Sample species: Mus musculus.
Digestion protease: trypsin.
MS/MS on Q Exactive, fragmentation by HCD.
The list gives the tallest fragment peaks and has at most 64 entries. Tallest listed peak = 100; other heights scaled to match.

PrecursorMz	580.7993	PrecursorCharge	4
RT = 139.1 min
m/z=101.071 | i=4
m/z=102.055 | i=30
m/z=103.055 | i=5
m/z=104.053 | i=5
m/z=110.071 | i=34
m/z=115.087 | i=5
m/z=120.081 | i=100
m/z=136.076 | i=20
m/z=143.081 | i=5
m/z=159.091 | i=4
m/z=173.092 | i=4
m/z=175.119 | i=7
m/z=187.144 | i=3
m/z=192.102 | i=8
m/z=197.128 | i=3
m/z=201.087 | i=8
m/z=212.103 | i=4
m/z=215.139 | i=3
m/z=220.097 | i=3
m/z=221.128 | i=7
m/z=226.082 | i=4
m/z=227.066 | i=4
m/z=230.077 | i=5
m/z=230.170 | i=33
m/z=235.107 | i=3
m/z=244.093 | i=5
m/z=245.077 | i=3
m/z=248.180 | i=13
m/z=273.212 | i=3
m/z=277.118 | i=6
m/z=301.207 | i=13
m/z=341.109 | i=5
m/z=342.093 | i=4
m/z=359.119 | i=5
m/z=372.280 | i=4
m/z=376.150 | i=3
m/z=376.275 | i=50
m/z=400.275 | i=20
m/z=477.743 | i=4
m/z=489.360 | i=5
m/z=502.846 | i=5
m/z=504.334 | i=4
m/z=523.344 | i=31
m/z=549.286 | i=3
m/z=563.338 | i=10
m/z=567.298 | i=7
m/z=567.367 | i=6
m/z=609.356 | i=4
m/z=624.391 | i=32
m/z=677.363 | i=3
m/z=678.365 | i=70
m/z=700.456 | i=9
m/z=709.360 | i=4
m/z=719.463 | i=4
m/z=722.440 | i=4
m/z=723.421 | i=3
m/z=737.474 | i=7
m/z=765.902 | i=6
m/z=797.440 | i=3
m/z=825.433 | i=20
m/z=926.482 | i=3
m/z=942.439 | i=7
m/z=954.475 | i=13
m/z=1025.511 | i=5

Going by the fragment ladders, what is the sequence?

The uncharged mass of the precursor at m/z 580.7993 (4+) is 2319.168 Da.

Series: y; read from: C-terminus; start: water plus a proton (19.018):
y1 376.275: +357.257 = K(+229.16)
y2 523.344: +147.069 = F
y3 624.391: +101.047 = T
y4 737.474: +113.083 = L/I
What remains between the final y ion and the whole peptide (MH+)? 1582.70 = unidentified residues

b ladder (N-terminus first), start = proton (1.007):
b1 301.207: +300.200 = A with the terminal +229.16
b2 400.275: +99.068 = V
b3 563.338: +163.063 = Y
b4 678.365: +115.027 = D
b5 825.433: +147.068 = F
b6 954.475: +129.042 = E
b7 1025.511: +71.036 = A

b 1025.511 plus y 737.474 differs from the neutral mass plus two protons by 558.20 = unidentified residues

Partial sequence: [TMT6plex]-AVYDFEA[558.20]LTFK[TMT6plex]. Leu and Ile weigh the same, so both are written L.

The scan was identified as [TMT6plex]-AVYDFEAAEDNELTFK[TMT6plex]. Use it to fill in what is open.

Gap 558.20 -> AEDNE (558.192)
Whole peptide: calculated 2319.168 Da, measured 2319.168.

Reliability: very strong, 99%
Fragment matches: imm E 102.06, internal-AA-CO 115.09, imm F 120.08, imm Y 136.08, internal-AA 143.08, internal-EA-CO 173.09, internal-LT-CO 187.14, internal-LT-H2O 197.13, internal-EA 201.09, internal-LT 215.14, internal-NE-H2O 226.08, internal-ED-H2O 227.07, internal-DN 230.08, tag ion 230.17, internal-NE 244.09, internal-ED 245.08, a1 273.21, internal-FE 277.12, b1 301.21, internal-EDN-H2O 341.11, internal-EDN 359.12, a2 372.28, y1 376.28, b2 400.28, y2 523.34, b3 563.34, y3 624.39, b4 678.37, y4-H2O 719.46, y4 737.47, a5 797.44, b5 825.43, a6 926.48, b6 954.48, b7 1025.51